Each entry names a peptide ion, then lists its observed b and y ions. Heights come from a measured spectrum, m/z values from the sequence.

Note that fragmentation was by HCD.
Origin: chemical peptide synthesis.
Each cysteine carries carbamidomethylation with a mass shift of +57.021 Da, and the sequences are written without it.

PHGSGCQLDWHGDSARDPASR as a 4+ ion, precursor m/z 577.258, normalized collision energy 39
175.119 219 y1
235.119 257 b2
258.140 44 y7+++
390.187 125 y11+++
430.241 999 y4
436.194 51 b5
516.247 245 y10++
545.268 75 y5
584.776 291 y11++
596.225 46 b6
677.816 244 y12++
724.283 51 b7
724.294 51 b13++
735.329 179 y13++
791.871 117 y14++
859.438 58 y8

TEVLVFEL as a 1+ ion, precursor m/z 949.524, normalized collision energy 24
231.098 52 b2
261.145 44 y2
330.166 330 b3
408.213 102 y3
443.250 824 b4
507.281 133 y4
542.318 999 b5
620.365 117 y5
689.387 459 b6
818.429 468 b7

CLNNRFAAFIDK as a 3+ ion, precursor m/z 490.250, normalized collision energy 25
147.113 110 y1
261.650 19 y4++
262.140 87 y2
274.122 90 b2
297.168 6 y5++
329.658 44 b5++
375.224 41 y3
388.165 15 b3
403.192 51 b6++
438.711 48 b7++
474.229 41 b8++
522.292 75 y4
541.293 103 y9++
547.764 17 b9++
593.329 139 y5
598.315 999 y10++
604.306 36 b10++
654.857 232 y11++
658.309 15 b5
661.819 13 b11++
664.366 71 y6
805.377 7 b6
811.435 18 y7
876.414 16 b7
947.452 38 b8
1094.520 20 b9

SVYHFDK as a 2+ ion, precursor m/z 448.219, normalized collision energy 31
147.113 218 y1
187.108 342 b2
262.140 90 y2
273.637 74 y4++
350.171 7 b3
355.169 412 y5++
404.703 116 y6++
409.208 512 y3
487.230 51 b4
546.267 406 y4
634.298 27 b5
709.330 999 y5
749.325 75 b6
808.399 38 y6

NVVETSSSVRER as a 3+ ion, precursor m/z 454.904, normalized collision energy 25
175.119 31 y1
214.119 92 b2
313.187 20 b3
410.717 19 y7++
461.241 95 y8++
525.762 272 y9++
575.297 999 y10++
624.831 27 y11++

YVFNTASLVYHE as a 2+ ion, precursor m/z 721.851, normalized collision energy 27
148.060 15 y1
263.139 789 b2
285.119 252 y2
410.207 95 b3
448.183 303 y3
517.251 13 y9++
524.250 48 b4
547.251 174 y4
590.785 71 y10++
625.298 53 b5
660.335 98 y5
696.335 18 b6
747.367 402 y6
818.404 410 y7
896.451 30 b8
919.452 412 y8
1033.495 517 y9
1180.563 999 y10
1279.632 55 y11

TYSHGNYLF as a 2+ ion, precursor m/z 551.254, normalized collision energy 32
166.086 915 y1
265.118 54 b2
279.170 138 y2
330.640 57 b6++
412.172 58 b7++
489.209 76 b4
546.231 76 b5
660.274 423 b6
823.337 999 b7
936.421 147 b8